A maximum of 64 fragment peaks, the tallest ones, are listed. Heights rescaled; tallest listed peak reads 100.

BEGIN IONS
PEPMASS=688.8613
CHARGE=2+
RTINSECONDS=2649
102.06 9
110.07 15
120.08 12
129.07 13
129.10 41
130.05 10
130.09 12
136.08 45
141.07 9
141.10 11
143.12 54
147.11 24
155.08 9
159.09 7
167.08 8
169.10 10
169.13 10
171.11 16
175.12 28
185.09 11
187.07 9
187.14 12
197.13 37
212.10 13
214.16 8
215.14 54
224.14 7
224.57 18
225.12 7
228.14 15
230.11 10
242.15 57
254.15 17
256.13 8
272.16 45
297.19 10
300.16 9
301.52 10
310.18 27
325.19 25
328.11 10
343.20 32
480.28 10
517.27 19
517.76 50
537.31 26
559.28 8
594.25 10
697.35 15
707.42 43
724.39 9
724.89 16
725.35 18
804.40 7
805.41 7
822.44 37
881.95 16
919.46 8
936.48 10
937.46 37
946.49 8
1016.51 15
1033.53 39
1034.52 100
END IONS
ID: AGLTPN[+0.9840]DGLGGIYK (0.90); or AGLTPNDGLGGIYK with an M+1 precursor (0.10)
PTMs: deamidation on N6 | Elemental formula: C61H97N15O21 | Error: +7.0 ppm | Explained intensity: 69% | Protein match: Isocitrate dehydrogenase [NADP] (OGH68_02870, A0ABY6I0M4) | Protein positions: 289-302 | Precursor neutral mass: 1375.708 Da | Order not shown by the fragments: A1-G2, G8-L9, G11-I12
Annotated peaks for the leading candidate:
b2+: 129.07
y1-H2O+: 129.10
y1-NH3+: 130.09
Y immonium: 136.08
internal GL-CO: 143.12
y1+: 147.11
internal GL: 171.11
internal LT-CO: 187.14
internal LT-H2O: 197.13
a3+: 214.16
internal LT: 215.14
b3-H2O+: 224.14
internal GLG: 228.14
b3+: 242.15
internal GLT-H2O: 254.15
internal GLT: 272.16
y2+: 310.18
b4-H2O+: 325.19
internal PN[+0.9840]D: 328.11
b4+: 343.20
y4+: 480.28
y10++: 517.76
y5+: 537.31
y11-H2O++: 559.28
y7+: 707.42
y8-NH3+: 805.41
y8+: 822.44
y9-H2O+: 919.46
y9+: 937.46
y10-H2O+: 1016.51
y10+: 1034.52

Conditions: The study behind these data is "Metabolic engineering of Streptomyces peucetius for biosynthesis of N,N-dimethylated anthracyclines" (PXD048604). This sample is of Streptomyces peucetius subsp. caesius origin. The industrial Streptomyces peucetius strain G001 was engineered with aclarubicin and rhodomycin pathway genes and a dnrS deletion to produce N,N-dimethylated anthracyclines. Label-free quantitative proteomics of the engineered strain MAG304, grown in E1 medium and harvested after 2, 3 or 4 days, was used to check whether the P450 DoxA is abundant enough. Digestion protease: trypsin. Instrument: Q Exactive HF (fragmentation by HCD).